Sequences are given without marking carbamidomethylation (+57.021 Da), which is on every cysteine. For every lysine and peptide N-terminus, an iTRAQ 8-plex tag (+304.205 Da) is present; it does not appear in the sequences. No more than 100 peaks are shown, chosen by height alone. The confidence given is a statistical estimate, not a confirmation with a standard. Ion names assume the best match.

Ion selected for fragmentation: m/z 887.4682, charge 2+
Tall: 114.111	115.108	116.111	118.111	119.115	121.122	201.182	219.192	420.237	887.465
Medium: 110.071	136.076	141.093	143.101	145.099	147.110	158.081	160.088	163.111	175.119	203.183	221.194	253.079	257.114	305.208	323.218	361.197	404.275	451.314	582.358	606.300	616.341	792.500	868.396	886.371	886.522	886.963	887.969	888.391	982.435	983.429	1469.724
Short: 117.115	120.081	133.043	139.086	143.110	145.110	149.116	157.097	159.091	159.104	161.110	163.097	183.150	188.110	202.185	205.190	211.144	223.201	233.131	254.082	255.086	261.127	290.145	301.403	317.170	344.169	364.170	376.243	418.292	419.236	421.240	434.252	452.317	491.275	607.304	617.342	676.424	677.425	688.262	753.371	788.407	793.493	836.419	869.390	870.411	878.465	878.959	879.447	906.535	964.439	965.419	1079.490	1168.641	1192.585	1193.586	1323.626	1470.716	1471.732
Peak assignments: y(1) +K (451.314) | y(2) +M (582.358) | y(4) +PI (792.500) | y(5) +N (906.535) | y(7) +FD (1168.641) | b(1) +D (420.237) | b(2) +A (491.275) | b(3) +D (606.300) | b(4) +F (753.371) | b(5) +D (868.396) | b(6) +N (982.435) | b(7) +P (1079.490) | b(8) +I (1192.585) | b(9) +M (1323.626) | y(3)-H2O (677.425) | b(6)-H2O (964.439) | b(6)-NH3 (965.419) | prec-H2O^2 (878.465) | prec^2 (887.465) | reporter (114.111) | reporter (115.108) | reporter (116.111) | reporter (117.115) | reporter (118.111) | reporter (119.115) | reporter (121.122) | b(1) iso1 (421.240) | y(1) iso1 (452.317) | b(3) iso1 (607.304) | prec-H2O^2 iso1 (878.959) | prec^2 iso1 (887.969) | b(8) iso1 (1193.586)
Matches:
1) DADFDNPIMK (firm)
Chemical formula: C64[13C]14H124N18[15N]2O24S | Precursor error: -0.6 ppm | Matched intensity: 53% | Cleavages seen: 9 of 9 | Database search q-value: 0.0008 | Neutral mass: 1772.922 Da

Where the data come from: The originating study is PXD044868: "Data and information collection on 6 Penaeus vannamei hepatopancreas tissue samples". Taxon: Penaeus vannamei. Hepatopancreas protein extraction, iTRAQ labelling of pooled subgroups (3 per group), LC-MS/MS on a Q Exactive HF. Conditions of this sample: material: hepatopancreas; treatment: white spot syndrome virus infection; time: 12 h post infection. Protein digestion was performed with trypsin. MS/MS acquired on Q Exactive HF.